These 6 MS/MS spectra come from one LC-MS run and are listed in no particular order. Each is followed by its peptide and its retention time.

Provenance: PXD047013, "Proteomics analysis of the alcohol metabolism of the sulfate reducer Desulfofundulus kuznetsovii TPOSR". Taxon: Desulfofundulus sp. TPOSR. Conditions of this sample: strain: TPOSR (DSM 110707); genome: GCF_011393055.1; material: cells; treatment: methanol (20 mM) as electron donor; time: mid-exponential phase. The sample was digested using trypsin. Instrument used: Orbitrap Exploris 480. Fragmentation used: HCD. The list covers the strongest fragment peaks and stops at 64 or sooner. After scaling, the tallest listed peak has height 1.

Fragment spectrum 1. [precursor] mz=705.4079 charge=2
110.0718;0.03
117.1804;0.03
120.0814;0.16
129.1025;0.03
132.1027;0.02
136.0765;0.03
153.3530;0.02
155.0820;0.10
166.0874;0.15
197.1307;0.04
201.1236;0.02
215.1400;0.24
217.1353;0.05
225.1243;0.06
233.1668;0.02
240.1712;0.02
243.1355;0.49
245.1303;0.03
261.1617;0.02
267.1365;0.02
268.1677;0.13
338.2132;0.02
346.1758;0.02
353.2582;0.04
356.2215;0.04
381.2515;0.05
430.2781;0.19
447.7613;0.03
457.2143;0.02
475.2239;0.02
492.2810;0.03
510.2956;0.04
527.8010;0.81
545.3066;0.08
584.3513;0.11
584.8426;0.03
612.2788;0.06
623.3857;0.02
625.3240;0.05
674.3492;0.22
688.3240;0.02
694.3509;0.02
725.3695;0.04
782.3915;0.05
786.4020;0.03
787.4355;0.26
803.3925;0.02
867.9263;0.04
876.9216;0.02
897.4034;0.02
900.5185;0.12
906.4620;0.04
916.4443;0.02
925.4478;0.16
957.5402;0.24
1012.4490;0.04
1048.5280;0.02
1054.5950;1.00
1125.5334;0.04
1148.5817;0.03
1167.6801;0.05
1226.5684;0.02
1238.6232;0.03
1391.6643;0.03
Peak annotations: 430.2781 -> y4 | 545.3066 -> y5 | 674.3492 -> y6 | 787.4355 -> y7 | 900.5185 -> y8 | 957.5402 -> y9 | 1054.5950 -> y10 | 527.8010 -> y10^2 | 1167.6801 -> y11 | 243.1355 -> b2 | 356.2215 -> b3 | 510.2956 -> b5 | 623.3857 -> b6 | 225.1243 -> b2-H2O | 338.2132 -> b3-H2O | 492.2810 -> b5-H2O | 215.1400 -> a2 | 155.0820 -> internal PG | 268.1677 -> internal LPG | 381.2515 -> internal LLPG | 625.3240 -> internal PGLLED
Plausible peptides:
1. ELLPGLLEDLRAA 99%
tR = 47.2 min

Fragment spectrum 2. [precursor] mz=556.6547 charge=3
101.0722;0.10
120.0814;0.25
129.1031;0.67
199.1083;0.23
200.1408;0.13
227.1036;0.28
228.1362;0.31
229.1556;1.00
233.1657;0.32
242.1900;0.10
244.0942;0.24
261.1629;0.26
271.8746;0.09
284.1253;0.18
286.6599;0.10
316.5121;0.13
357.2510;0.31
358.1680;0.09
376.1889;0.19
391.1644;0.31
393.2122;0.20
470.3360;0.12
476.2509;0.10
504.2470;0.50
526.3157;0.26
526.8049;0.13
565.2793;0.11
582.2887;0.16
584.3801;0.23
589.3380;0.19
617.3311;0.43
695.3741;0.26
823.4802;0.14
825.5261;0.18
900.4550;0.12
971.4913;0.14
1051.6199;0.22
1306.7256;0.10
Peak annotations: 229.1556 -> y2 | 357.2510 -> y3 | 470.3360 -> y4 | 584.3801 -> y5 | 825.5261 -> y8 | 1051.6199 -> y10 | 526.3157 -> y10^2 | 261.1629 -> b2 | 376.1889 -> b3 | 504.2470 -> b4 | 617.3311 -> b5 | 900.4550 -> b8 | 971.4913 -> b9 | 233.1657 -> a2 | 476.2509 -> a4 | 589.3380 -> a5 | 199.1083 -> internal PE-CO | 200.1408 -> internal LN-CO | 227.1036 -> internal PE | 228.1362 -> internal LN | 242.1900 -> internal IK | 244.0942 -> internal DQ | 284.1253 -> internal PEG | 391.1644 -> internal FDQ | 582.2887 -> internal PEGALN | 101.0722 -> imm. Q | 120.0814 -> imm. F
Plausible peptides:
1. IFDQIPEGALNIKPI 99%
tR = 39.1 min

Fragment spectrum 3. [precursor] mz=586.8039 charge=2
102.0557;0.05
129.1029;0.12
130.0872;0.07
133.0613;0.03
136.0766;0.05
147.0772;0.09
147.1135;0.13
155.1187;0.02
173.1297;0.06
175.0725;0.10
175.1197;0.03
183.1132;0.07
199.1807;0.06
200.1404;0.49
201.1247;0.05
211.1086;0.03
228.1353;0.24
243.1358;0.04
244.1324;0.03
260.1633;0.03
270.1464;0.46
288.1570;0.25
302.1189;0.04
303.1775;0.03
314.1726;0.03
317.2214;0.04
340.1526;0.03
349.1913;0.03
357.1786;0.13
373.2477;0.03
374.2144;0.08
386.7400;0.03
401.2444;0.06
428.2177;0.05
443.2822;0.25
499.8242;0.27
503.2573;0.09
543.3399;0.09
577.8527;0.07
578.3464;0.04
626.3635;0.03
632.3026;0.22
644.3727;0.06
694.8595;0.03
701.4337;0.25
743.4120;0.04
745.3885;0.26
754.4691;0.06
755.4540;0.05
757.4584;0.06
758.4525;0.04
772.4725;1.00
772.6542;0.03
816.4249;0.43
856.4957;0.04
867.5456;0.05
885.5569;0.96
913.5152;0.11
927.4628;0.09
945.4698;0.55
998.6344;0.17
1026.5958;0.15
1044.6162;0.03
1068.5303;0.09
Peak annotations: 175.1197 -> y1 | 303.1775 -> y3 | 374.2144 -> y4 | 503.2573 -> y5 | 632.3026 -> y6 | 745.3885 -> y7 | 816.4249 -> y8 | 945.4698 -> y9 | 228.1353 -> b2 | 357.1786 -> b3 | 428.2177 -> b4 | 927.4628 -> y9-H2O | 211.1086 -> b2-NH3 | 340.1526 -> b3-NH3 | 200.1404 -> a2 | 314.1726 -> internal LEA | 102.0557 -> imm. E
Plausible peptides:
1. NLEALEEAGAR 99%
tR = 22.5 min

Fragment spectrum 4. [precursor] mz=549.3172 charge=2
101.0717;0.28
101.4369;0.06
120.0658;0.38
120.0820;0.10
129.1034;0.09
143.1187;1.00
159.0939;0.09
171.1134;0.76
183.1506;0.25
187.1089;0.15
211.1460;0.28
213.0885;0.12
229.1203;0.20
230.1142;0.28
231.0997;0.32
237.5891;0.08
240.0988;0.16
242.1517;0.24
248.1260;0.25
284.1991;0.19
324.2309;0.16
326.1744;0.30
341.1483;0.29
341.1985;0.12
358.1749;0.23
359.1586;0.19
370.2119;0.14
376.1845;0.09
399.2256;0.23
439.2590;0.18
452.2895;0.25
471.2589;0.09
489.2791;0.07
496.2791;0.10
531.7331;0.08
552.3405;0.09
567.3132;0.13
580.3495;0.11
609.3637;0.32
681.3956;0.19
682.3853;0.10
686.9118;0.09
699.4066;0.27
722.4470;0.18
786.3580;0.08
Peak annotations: 120.0658 -> y1 | 248.1260 -> y2 | 376.1845 -> y3 | 699.4066 -> y6 | 171.1134 -> b2 | 284.1991 -> b3 | 399.2256 -> b4 | 496.2791 -> b5 | 609.3637 -> b6 | 722.4470 -> b7 | 230.1142 -> y2-H2O | 231.0997 -> y2-NH3 | 358.1749 -> y3-H2O | 359.1586 -> y3-NH3 | 471.2589 -> y4-H2O | 681.3956 -> y6-H2O | 682.3853 -> y6-NH3 | 143.1187 -> a2 | 183.1506 -> internal PI-CO | 211.1460 -> internal PI | 213.0885 -> internal DP | 229.1203 -> internal LD | 242.1517 -> internal LQ | 324.2309 -> internal PIL | 326.1744 -> internal LDP | 370.2119 -> internal LQQ | 439.2590 -> internal LLDP | 452.2895 -> internal PILQ | 580.3495 -> internal PILQQ | 101.0717 -> imm. Q
Plausible peptides:
1. GLLDPILQQT 99%
tR = 40.4 min

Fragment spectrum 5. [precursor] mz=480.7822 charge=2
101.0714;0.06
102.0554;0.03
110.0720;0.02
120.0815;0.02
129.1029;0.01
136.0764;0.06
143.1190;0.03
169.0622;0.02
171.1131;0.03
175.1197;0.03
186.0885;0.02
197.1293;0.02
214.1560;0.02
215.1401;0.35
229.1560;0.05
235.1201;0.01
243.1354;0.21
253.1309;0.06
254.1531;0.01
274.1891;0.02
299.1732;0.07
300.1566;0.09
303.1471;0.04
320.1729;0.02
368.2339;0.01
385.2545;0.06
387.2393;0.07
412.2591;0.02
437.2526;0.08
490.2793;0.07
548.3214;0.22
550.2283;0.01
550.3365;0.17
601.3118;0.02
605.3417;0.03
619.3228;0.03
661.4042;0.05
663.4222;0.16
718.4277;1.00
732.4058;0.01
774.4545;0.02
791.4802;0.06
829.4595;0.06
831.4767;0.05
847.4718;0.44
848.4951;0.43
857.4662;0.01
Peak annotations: 229.1560 -> y2 | 385.2545 -> y3 | 548.3214 -> y4 | 661.4042 -> y5 | 718.4277 -> y6 | 847.4718 -> y7 | 243.1354 -> b2 | 300.1566 -> b3 | 732.4058 -> b6 | 829.4595 -> b7 | 368.2339 -> y3-NH3 | 215.1401 -> a2 | 143.1190 -> internal GI-CO | 171.1131 -> internal GI | 320.1729 -> internal YR | 490.2793 -> internal GIYR | 102.0554 -> imm. E | 136.0764 -> imm. Y
Plausible peptides:
1. IEGIYRPI 99%
tR = 24.8 min

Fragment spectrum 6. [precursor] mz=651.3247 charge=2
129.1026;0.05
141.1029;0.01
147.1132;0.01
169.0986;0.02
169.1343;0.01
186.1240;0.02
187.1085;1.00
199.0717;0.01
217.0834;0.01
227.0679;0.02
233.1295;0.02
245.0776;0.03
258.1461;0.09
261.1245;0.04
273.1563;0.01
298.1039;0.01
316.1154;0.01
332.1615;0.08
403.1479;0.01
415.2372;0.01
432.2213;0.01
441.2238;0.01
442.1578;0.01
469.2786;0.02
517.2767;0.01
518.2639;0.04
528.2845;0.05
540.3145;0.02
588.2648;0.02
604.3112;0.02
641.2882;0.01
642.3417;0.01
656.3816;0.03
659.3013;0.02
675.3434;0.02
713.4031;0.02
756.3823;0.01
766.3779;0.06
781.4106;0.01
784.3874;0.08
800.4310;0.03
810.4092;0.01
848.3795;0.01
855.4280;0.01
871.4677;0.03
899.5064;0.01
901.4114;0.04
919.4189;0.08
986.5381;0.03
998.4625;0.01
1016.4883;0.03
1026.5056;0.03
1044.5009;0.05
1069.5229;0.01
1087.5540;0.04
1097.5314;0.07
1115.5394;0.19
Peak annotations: 187.1085 -> y2 | 258.1461 -> y3 | 518.2639 -> y5 | 899.5064 -> y9 | 986.5381 -> y10 | 245.0776 -> b2 | 316.1154 -> b3 | 403.1479 -> b4 | 588.2648 -> b6 | 784.3874 -> b8 | 441.2238 -> b9^2 | 1044.5009 -> b10 | 1115.5394 -> b11 | 169.0986 -> y2-H2O | 227.0679 -> b2-H2O | 298.1039 -> b3-H2O | 442.1578 -> b5-H2O | 766.3779 -> b8-H2O | 432.2213 -> b9-H2O^2 | 1097.5314 -> b11-H2O | 217.0834 -> a2 | 1087.5540 -> a11 | 186.1240 -> internal GK | 233.1295 -> internal PY-CO | 261.1245 -> internal PY | 273.1563 -> internal SGK | 332.1615 -> internal PYA | 528.2845 -> internal PVPYA
Plausible peptides:
1. EDASGKPVPYAPA 99%
tR = 16.7 min